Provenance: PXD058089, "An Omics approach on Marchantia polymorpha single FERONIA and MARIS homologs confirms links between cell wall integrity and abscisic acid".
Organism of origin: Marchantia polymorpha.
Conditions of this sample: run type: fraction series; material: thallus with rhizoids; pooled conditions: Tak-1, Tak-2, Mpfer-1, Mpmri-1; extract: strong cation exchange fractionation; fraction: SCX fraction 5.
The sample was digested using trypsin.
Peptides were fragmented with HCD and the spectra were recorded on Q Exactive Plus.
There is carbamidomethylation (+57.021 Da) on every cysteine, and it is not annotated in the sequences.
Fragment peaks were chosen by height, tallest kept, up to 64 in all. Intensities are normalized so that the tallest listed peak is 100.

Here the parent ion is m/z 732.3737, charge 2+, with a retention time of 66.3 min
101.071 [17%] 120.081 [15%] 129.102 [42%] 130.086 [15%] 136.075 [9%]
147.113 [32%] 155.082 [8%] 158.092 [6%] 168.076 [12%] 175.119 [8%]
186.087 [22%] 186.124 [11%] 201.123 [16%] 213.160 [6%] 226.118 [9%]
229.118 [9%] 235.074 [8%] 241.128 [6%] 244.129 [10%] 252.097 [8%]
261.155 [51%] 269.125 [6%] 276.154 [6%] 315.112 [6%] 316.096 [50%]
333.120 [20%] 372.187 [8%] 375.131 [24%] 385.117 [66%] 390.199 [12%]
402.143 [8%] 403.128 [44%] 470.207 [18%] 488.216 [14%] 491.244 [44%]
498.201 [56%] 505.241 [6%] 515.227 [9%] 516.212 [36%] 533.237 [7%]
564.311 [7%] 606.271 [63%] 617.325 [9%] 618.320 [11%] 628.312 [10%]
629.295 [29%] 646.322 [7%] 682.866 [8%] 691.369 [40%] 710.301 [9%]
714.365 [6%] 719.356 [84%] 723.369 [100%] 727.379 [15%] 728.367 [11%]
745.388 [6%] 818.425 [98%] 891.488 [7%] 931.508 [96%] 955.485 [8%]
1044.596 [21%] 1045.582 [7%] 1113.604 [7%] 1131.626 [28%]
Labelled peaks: {"y1": 147.113, "y2": 261.155, "y3": 390.199, "y4": 491.244, "y5": 606.271, "y6": 719.356, "y7": 818.425, "y8": 931.508, "y9": 1044.596, "y10": 1131.626, "b2": 186.087, "b3": 333.120, "b5": 533.237, "b6": 646.322, "b7": 745.388, "y1-H2O": 129.102, "y1-NH3": 130.086, "y2-NH3": 244.129, "y3-H2O": 372.187, "y10-H2O": 1113.604, "b2-H2O": 168.076, "b3-CH4SO": 269.125, "b3-H2O": 315.112, "b3-NH3": 316.096, "b4-H2O": 402.143, "b4-NH3": 403.128, "b5-H2O": 515.227, "b5-NH3": 516.212, "b6-H2O": 628.312, "b6-NH3": 629.295, "b7-H2O": 727.379, "b7-NH3": 728.367, "b9-H2O": 955.485, "a1": 101.071, "a2": 158.092, "a5": 505.241, "prec-H2O^2": 723.369, "int SL": 201.123, "int LV": 213.160, "int ID": 229.118, "int M[+15.9949]S": 235.074}
ID: QGM[+15.9949]SLLVIDTENK
Est. probability: 99%
Modified residues: oxidation on M3; Calculated monoisotopic mass: 1462.7337 Da; Mass error: -0.6 ppm; Protein: Mg-protoporphyrin IX chelatase (AXG93_93s1460, A0A176WSA2); Residues: 718-730; Species: Marchantia polymorpha